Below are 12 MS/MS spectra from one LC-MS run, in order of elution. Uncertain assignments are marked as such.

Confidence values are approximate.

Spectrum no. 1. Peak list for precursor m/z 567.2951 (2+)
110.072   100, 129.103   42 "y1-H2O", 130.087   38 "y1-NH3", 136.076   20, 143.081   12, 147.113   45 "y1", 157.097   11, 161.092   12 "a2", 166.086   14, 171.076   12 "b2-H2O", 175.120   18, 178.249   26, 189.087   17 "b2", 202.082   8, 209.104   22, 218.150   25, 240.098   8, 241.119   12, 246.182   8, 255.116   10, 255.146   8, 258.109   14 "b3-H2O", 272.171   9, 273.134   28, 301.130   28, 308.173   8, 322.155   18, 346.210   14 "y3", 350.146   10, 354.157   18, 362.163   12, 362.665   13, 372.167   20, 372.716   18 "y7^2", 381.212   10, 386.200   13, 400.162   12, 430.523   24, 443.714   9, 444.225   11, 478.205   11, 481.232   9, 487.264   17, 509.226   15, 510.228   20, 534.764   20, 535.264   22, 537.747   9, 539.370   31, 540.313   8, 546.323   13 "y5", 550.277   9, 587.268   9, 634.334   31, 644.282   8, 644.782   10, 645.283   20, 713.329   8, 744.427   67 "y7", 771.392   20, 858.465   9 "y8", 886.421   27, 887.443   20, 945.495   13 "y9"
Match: STSNPTSIAQK
ID confidence: 0.99
Other candidates: -
Theoretical neutral mass: 1132.5724 Da; Cleavage: one end was not made by the enzyme; Order not shown by the fragments: S1-T2, P5-T6, S7-I8, A9-Q10

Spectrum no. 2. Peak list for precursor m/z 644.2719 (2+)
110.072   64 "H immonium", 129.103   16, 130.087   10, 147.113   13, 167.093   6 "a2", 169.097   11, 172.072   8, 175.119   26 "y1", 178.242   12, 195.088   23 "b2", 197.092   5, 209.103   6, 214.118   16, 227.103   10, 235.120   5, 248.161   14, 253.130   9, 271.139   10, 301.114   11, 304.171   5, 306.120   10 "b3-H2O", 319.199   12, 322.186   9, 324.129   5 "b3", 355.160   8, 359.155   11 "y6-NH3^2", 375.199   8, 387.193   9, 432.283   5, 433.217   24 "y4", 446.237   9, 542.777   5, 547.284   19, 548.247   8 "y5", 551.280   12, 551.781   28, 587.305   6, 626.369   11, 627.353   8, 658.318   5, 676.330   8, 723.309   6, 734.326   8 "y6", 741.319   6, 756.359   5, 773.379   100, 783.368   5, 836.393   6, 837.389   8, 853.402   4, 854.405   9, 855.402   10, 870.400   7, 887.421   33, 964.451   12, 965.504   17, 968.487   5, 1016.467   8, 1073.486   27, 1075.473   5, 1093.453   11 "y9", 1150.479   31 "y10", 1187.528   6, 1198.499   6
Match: HGETEWN(deam)NSGR
ID confidence: 0.95
Other candidates: -
Theoretical neutral mass: 1286.5276 Da; Order not shown by the fragments: T4-E5, N8-G10

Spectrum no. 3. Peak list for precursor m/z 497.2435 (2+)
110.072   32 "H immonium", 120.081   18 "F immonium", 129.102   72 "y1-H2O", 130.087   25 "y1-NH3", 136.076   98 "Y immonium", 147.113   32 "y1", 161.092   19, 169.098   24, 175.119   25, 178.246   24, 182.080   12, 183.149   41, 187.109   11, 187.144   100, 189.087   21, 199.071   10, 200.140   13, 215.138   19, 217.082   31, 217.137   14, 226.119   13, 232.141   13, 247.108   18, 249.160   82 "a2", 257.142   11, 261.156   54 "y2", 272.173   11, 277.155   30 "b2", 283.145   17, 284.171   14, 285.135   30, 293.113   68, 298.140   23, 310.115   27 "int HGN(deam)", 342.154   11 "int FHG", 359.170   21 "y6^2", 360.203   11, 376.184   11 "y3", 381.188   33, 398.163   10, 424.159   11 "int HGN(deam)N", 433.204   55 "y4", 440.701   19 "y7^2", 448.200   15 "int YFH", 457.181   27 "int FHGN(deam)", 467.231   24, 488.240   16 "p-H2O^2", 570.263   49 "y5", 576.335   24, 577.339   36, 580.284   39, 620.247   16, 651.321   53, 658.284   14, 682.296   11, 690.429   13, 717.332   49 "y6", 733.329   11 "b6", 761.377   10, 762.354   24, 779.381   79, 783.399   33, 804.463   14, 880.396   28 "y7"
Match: IYFHGN(deam)NK
ID confidence: 0.98
Other candidates: -
Theoretical neutral mass: 992.4716 Da; Order not shown by the fragments: none

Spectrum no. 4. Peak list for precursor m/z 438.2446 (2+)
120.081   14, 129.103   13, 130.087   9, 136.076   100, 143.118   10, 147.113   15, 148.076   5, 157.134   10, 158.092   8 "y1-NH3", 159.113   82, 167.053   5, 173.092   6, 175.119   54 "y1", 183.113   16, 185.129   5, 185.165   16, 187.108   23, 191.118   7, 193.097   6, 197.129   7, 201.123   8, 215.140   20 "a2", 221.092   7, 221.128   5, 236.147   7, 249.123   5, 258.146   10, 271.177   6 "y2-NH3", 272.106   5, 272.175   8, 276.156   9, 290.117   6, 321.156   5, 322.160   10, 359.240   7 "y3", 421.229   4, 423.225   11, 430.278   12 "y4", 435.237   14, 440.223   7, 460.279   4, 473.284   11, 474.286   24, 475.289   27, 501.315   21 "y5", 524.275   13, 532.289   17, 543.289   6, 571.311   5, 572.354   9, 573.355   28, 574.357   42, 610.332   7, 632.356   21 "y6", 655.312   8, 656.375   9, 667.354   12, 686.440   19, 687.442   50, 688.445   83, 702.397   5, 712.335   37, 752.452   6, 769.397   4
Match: EIMAAALR as its M+1 isotope
ID confidence: 0.90
Other candidates: -
Theoretical neutral mass: 873.4742 Da; Order not shown by the fragments: E1-I2, A6-L7

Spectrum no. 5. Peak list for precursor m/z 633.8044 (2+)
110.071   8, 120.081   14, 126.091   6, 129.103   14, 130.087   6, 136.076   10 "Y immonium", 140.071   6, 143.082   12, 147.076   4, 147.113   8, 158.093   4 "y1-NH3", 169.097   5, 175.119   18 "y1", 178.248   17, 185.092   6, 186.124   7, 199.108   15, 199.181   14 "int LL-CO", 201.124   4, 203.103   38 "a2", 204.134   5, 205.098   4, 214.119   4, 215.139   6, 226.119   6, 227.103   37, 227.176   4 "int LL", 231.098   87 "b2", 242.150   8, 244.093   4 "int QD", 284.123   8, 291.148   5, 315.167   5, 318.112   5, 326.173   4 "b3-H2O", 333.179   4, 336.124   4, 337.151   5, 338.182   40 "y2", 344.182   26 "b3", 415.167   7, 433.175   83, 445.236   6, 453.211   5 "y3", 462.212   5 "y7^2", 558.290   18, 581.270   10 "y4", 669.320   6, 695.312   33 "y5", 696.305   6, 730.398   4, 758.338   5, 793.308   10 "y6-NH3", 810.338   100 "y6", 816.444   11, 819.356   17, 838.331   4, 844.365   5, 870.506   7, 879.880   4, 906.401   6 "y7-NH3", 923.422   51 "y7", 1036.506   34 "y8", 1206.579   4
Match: TELLN(deam)NQDYR
ID confidence: 0.85
Other candidates: TELLNN(deam)QDYR (prob. 0.15)
Too few site-determining ions to place the modification firmly.
Theoretical neutral mass: 1265.5888 Da; Order not shown by the fragments: T1-E2

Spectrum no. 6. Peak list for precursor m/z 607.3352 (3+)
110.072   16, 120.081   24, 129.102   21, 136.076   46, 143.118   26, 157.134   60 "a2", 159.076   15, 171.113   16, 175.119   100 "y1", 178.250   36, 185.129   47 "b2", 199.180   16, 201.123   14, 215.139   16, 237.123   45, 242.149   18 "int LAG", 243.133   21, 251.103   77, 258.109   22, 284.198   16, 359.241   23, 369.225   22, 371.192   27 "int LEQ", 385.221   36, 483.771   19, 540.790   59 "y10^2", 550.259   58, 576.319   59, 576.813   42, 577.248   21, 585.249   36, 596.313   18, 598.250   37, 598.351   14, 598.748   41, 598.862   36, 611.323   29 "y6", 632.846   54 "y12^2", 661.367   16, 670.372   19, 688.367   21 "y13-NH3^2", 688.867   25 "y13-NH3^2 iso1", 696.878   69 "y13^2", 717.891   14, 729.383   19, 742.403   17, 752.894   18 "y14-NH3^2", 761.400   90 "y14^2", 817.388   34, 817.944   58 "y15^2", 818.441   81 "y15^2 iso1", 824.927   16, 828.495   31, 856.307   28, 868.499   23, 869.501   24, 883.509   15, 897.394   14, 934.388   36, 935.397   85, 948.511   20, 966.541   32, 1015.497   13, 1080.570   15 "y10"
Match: ALLEQLAGQQRPPAGNR as its M+1 isotope
ID confidence: 0.90
Other candidates: -
Theoretical neutral mass: 1817.9860 Da; Order not shown by the fragments: A1-L2, L6-A7, G8-R11, P12-N16

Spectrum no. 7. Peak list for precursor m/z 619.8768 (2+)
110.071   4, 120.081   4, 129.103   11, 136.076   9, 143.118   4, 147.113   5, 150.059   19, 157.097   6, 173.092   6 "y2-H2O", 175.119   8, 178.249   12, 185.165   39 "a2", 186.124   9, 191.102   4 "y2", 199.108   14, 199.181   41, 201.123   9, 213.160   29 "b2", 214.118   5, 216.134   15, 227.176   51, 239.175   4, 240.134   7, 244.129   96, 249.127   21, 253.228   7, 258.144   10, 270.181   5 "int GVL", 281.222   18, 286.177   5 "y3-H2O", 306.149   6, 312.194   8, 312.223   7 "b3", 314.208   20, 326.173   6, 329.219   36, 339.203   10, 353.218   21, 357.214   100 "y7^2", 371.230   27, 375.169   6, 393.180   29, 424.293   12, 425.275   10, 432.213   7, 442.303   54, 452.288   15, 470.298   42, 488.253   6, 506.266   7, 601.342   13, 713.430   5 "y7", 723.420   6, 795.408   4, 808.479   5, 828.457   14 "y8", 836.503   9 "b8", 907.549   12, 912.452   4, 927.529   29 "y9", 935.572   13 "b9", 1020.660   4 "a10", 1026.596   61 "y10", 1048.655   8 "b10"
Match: LVVVDRPGVLAT
ID confidence: 0.99
Other candidates: -
Theoretical neutral mass: 1237.7394 Da; Cleavage: one end was not made by the enzyme; Order not shown by the fragments: L1-V2, R6-G8, A11-T12

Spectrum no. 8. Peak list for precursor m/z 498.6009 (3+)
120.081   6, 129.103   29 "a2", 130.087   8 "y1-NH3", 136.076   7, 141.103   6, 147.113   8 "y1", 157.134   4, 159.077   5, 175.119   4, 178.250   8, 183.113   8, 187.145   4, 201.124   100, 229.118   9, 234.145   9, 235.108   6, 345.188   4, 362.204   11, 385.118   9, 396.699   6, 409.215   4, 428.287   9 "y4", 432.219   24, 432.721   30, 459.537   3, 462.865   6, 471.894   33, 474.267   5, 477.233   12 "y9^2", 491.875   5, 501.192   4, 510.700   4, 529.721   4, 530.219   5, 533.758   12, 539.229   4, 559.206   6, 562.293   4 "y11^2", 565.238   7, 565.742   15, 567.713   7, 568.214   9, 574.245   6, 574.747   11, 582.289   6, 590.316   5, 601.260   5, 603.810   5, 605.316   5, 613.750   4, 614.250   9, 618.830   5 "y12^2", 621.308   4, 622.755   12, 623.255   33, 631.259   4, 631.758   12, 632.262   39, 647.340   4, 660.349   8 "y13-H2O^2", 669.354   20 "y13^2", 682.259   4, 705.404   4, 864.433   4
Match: GVTLVAASTLDPALK with a calcium ion in place of two protons (+37.947 Da) (unlocalised)
ID confidence: 0.40
Other candidates: -

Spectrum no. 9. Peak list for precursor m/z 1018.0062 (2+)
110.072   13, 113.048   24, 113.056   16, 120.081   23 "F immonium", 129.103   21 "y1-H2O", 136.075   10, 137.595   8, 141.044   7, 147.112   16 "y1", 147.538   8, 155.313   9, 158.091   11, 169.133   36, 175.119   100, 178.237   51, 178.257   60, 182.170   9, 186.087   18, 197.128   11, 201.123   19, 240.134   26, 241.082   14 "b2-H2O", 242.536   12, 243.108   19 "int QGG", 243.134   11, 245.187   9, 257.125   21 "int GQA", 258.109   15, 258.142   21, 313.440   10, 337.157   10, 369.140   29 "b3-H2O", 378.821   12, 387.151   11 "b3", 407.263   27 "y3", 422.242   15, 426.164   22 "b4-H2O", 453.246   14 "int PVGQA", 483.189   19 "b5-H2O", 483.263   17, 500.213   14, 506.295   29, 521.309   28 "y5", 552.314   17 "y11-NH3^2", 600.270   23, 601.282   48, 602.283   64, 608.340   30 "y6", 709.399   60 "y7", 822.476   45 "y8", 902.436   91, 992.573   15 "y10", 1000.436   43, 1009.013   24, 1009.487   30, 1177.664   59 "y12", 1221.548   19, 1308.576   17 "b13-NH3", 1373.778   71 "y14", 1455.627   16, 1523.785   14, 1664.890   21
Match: EEQGGC(cam)PVGQAVITSGGFLK as its M+1 isotope
ID confidence: 0.99
Other candidates: -
Theoretical neutral mass: 2032.9888 Da; Order not shown by the fragments: E1-Q3, G4-C6, P7-V8, G9-Q10, A11-V12, F18-L19

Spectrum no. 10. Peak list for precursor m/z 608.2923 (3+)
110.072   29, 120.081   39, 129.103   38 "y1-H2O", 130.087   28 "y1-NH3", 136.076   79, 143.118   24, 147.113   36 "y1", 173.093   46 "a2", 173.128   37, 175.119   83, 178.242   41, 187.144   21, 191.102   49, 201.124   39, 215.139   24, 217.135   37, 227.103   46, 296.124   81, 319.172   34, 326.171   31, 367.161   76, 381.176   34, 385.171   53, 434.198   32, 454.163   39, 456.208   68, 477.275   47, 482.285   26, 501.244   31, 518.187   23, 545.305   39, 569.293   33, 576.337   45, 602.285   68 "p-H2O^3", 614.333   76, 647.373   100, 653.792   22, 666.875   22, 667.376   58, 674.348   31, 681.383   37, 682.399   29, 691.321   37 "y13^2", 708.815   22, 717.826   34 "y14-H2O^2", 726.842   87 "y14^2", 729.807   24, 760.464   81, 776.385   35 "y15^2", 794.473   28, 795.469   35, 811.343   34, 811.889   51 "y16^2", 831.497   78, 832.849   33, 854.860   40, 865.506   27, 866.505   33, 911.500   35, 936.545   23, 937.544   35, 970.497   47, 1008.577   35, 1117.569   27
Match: EAAVAGGMVPLIDDGLEK plus a calcium ion in place of two protons (+37.947 Da), site not determined
ID confidence: 0.35
Other candidates: -

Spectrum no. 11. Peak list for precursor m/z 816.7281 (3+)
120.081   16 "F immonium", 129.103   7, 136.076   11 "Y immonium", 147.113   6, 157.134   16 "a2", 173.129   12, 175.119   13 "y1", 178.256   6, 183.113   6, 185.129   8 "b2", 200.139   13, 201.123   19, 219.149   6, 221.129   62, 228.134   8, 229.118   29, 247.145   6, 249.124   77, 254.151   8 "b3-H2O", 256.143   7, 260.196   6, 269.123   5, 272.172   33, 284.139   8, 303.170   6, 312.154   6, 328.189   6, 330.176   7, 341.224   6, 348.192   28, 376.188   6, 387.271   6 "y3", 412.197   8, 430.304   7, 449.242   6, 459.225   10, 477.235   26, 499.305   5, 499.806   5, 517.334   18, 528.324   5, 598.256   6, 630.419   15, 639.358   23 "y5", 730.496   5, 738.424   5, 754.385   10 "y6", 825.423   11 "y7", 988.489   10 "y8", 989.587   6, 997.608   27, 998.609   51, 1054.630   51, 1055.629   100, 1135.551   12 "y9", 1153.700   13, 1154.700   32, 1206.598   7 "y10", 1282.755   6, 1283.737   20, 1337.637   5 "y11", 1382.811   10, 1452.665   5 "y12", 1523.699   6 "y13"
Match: AISLEPWQADMAFYAN(deam)HDLVR
ID confidence: 0.99
Other candidates: -
Theoretical neutral mass: 2447.1580 Da; Order not shown by the fragments: A1-I2, S3-Q8, H17-D18, L19-V20

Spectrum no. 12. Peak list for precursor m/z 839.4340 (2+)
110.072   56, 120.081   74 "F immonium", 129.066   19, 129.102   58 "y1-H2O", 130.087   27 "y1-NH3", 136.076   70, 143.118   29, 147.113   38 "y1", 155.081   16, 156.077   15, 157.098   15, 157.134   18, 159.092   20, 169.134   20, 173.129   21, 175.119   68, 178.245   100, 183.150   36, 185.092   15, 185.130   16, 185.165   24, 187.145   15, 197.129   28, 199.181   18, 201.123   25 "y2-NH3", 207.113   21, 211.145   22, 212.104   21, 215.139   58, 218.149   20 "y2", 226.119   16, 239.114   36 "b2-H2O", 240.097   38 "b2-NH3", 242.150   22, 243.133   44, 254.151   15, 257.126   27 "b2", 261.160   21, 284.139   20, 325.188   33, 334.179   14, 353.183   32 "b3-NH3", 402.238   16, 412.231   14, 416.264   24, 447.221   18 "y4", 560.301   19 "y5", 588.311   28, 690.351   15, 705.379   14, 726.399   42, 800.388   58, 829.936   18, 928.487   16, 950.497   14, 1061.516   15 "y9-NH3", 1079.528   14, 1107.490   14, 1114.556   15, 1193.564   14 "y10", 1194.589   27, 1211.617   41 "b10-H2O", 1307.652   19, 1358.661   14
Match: QQIIDEFLELNDAK as its M+2 isotope
ID confidence: 0.90
Other candidates: -
Theoretical neutral mass: 1674.8465 Da; Order not shown by the fragments: D5-E9, N11-D12

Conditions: This one is from Moorella thermoacetica ATCC 39073. Recorded for this sample: strain: ATCC 39073. Digestion was done with trypsin. Run on Orbitrap Fusion Lumos, fragmented with HCD.